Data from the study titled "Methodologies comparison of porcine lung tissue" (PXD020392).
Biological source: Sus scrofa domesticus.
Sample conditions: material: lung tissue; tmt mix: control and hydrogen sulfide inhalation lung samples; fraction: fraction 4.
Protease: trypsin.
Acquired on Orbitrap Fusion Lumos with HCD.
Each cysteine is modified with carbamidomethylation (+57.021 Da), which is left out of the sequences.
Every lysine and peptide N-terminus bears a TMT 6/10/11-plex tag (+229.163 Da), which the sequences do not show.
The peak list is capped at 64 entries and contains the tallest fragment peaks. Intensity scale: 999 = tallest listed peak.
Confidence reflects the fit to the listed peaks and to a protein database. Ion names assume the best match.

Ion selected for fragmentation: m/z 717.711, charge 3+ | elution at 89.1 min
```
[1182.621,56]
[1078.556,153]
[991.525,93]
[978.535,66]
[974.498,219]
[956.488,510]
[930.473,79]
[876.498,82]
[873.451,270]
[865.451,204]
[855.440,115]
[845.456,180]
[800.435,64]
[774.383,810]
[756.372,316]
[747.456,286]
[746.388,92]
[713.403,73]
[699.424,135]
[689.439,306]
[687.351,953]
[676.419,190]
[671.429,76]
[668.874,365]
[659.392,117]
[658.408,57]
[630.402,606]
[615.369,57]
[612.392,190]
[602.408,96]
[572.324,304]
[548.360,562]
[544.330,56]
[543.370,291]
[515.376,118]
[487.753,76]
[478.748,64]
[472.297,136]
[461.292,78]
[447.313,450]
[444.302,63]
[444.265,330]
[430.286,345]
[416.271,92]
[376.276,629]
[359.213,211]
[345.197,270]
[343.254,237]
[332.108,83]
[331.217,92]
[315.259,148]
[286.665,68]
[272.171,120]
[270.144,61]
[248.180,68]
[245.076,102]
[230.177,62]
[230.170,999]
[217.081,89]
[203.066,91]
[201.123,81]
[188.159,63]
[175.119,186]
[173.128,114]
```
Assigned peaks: 376.28 y1, 447.31 y2, 548.36 y3, 676.42 y4, 747.46 y5, 876.50 y6, 991.53 y7, 1078.56 y8, 345.20 b1, 444.27 b2, 572.32 b3, 687.35 b4, 774.38 b5, 873.45 b6, 974.50 b7, 430.29 y2-17, 658.41 y4-18, 659.39 y4-17, 487.75 y7-17^2+, 756.37 b5-18, 855.44 b6-18, 956.49 b7-18, 416.27 a2, 544.33 a3, 746.39 a5, 845.46 a6, 173.13 internal VT-28, 201.12 internal VT, 203.07 internal DS, 217.08 internal N[+0.9840]E-28, 245.08 internal N[+0.9840]E, 332.11 internal SN[+0.9840]E, 230.17 tag ion
Sequence: DVQDSVTVSN[+0.9840]EAQTAK 99%
Mods: deamidation on N10 | Formula: C84[13C]8H153N21[15N]2O35 | Theoretical neutral mass: 2150.1109 Da | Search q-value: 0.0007 | Precursor neutral mass: 2150.111 Da | Residues whose order the peaks leave open: none